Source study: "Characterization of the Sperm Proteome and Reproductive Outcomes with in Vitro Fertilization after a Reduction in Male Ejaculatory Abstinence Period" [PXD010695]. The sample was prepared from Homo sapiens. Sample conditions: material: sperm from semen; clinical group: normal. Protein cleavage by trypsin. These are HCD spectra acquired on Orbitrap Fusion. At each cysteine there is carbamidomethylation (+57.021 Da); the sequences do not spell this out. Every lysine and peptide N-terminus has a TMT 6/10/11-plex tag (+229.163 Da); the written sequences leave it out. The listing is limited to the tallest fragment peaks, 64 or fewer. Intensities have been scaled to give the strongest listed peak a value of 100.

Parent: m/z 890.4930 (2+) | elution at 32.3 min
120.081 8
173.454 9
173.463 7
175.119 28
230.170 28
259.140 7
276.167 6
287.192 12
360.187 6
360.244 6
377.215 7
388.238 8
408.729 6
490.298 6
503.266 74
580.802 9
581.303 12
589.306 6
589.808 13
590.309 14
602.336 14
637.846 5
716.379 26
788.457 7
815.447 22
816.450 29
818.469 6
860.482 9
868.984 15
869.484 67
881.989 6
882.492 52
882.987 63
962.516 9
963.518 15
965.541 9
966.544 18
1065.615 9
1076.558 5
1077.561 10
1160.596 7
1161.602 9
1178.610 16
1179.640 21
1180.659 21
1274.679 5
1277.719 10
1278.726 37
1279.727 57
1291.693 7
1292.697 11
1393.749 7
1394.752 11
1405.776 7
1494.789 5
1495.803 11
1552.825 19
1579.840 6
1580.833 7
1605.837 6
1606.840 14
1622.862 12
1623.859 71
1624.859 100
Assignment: GTDVNVFNTILTTR
Posterior probability: 99%
PTMs: only the fixed ones
Calculated monoisotopic mass: 1778.9730 Da
Matched intensity: 26%
Cleavages seen: 12 of 13
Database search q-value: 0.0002
Species: Homo sapiens
Precursor neutral mass: 1778.971 Da
Stretches of unproven order: T9-I10
Identified fragments:
* 120.081 = imm(F)
* 175.119 = y1
* 230.170 = whole tag
* 259.140 = y2-17
* 276.167 = y2
* 287.192 = b1
* 360.187 = y3-17
* 360.244 = a2
* 377.215 = y3
* 388.238 = b2
* 490.298 = y4
* 503.266 = b3
* 602.336 = b4
* 716.379 = b5
* 815.447 = b6
* 818.469 = y7
* 881.989 = p-17^2+
* 962.516 = b7
* 965.541 = y8
* 1076.558 = b8
* 1277.719 = y11